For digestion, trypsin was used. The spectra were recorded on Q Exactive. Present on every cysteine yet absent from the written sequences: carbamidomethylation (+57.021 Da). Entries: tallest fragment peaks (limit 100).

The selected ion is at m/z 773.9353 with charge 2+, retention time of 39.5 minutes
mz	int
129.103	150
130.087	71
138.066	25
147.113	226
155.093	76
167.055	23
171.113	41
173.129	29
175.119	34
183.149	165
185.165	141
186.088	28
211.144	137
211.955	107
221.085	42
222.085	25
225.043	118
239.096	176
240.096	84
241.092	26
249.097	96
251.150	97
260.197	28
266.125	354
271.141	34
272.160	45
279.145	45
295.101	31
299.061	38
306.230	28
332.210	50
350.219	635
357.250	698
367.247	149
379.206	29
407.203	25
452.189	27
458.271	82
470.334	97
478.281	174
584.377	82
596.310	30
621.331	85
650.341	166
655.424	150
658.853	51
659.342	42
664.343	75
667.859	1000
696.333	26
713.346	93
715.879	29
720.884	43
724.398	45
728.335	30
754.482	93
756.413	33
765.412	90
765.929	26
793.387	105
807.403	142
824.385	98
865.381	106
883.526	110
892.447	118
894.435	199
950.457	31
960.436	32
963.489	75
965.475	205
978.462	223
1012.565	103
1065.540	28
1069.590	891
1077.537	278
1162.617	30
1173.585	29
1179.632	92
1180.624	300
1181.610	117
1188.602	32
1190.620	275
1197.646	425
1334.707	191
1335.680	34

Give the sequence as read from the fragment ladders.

A precursor at m/z 773.9353 with charge 2+ means a neutral mass of 1545.856 Da.

Starting from water plus a proton (19.018), the y series reads from the C-terminus:
y1 147.113: +128.095 = K
y2 260.197: +113.084 = L/I
y3 357.250: +97.053 = P
y4 470.334: +113.084 = L/I
y5 584.377: +114.043 = N
y7 754.482: +170.105 = tentatively A + V, or G + L/I, order unknown
y8 883.526: +129.044 = E
y9 1012.565: +129.039 = E
y10 1069.590: +57.025 = G
y11 1197.646: +128.056 = Q
y12 1334.707: +137.061 = H
MH+ - last y ion: 212.16 = tentatively L/I + V, order unknown

b-ion series, N-terminus onward, starting at 1.007 (a proton):
b(n) 350.219: +349.212 = a stretch of undetermined residues
b(n) 478.281: +128.062 = Q
b(n) 664.343: +186.062 = tentatively W, or A + D, or E + G, order unknown
b(n) 793.387: +129.044 = E
b(n) 892.447: +99.060 = V
b(n) 963.489: +71.042 = A
b(n) 1077.537: +114.048 = N
b(n) 1190.620: +113.083 = L/I
What is left from the last b ion to MH+ less water: 338.23 = a stretch of undetermined residues

These steps get as far as [212.16 Da]HQGEEVANLPLK, leaving the gaps open. Mass does not tell L from I, so L stands for either.

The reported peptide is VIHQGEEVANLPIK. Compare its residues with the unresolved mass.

VI accounts for the 212.16 gap (calc. 212.152).
Total: 1545.851 Da calculated, 1545.856 Da from the precursor.

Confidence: 0.99
Peak assignments:
147.113 y1
260.197 y2
357.250 y3
470.334 y4
584.377 y5
754.482 y7
883.526 y8
1012.565 y9
1069.590 y10
1197.646 y11
1334.707 y12
667.859 y12++
724.398 y13++
350.219 b3
478.281 b4
664.343 b6
793.387 b7
892.447 b8
963.489 b9
1077.537 b10
1190.620 b11
129.103 y1-H2O
130.087 y1-NH3
1179.632 y11-H2O
1180.624 y11-NH3
658.853 y12-H2O++
659.342 y12-NH3++
715.879 y13-NH3++
332.210 b3-H2O
1173.585 b11-NH3
185.165 a2
1162.617 a11
765.412 precursor-NH3++
171.113 int. VA
183.149 int. LP-CO
186.088 int. QG
211.144 int. LP
251.150 int. IH
266.125 int. HQ
379.206 int. IHQ
452.189 int. HQGE